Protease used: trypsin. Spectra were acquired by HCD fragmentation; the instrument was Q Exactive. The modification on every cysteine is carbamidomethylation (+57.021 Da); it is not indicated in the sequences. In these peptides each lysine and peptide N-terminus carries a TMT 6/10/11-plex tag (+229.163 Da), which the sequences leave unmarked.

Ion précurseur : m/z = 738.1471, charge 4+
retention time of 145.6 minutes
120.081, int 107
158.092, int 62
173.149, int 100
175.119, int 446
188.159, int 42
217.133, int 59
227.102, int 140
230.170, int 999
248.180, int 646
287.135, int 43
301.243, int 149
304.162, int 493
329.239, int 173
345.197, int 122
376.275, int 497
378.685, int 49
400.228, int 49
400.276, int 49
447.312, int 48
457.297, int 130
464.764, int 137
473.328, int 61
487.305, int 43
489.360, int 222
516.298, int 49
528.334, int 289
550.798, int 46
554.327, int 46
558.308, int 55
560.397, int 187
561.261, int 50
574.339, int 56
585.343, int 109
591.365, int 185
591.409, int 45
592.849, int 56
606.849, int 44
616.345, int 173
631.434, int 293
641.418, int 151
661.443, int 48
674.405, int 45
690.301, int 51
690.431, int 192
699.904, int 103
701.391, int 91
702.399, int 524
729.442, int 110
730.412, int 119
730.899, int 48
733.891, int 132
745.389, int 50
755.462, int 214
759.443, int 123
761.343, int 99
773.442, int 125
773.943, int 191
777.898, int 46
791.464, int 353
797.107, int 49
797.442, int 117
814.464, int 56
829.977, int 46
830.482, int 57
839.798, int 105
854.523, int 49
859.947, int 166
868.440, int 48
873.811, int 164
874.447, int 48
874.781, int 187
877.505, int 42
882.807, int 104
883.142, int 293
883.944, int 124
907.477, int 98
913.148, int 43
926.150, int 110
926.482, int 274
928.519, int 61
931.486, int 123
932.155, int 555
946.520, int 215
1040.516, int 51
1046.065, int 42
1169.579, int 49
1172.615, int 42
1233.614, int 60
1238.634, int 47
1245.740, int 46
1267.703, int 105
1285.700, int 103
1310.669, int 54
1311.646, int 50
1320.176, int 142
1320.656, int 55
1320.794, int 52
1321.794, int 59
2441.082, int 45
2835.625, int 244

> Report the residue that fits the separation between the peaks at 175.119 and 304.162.
Gap: 129.043 | Match: glutamate (E) | Residue mass: 129.043

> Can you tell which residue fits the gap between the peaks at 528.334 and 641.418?
The spacing comes out at 113.084. That corresponds to leucine or isoleucine (L/I), residue mass 113.084.

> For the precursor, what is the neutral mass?
Neutral mass = 4 × (m/z − 1.00728) = 2948.559 Da.

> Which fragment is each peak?
y1 +R (175.119) | y2 +E (304.162) | y4 +QE (561.261) | y5 +E (690.301) | y6 +A (761.343) | y8++ +IK (616.345) | y10++ +EE (745.389) | y20+++ (874.447) | b1 +V (329.239) | b2 +Q (457.297) | b3 +A (528.334) | b4 +I (641.418) | b5 +N (755.462) | b6 +V (854.523) | b9++ +SSR (592.849) | b11++ +FE (730.899) | b13++ +EE (859.947) | b15+++ +IK (730.412) | b17+++ +AE (797.107) | b18+++ +Q (839.798) | b19+++ +E (882.807) | y1-NH3 (158.092) | y2-NH3 (287.135) | y7-H2O++ (550.798) | y19-NH3++ (1238.634) | b14-H2O++ (907.477) | a1 (301.243) | parent-NH3++++ (733.891) | imm. F (120.081) | intact tag (230.170) | b17+++ M+1 (797.442) | b19+++ M+1 (883.142)

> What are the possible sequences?
VQAINVSSRFEEEIKAEQEER
Probability: 99%

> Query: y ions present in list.
y1, y2, y4, y5, y6, y8, y10 and y20.

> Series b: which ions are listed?
b1, b2, b3, b4, b5, b6, b9, b11, b13, b15, b17, b18 and b19.

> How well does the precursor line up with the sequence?
The theoretical m/z is 738.1475, which gives an error of -0.5 ppm.

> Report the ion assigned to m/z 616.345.
The identity of the m/z 616.345 peak is y8++: the last 8 residues (IKAEQEER), charge 2+.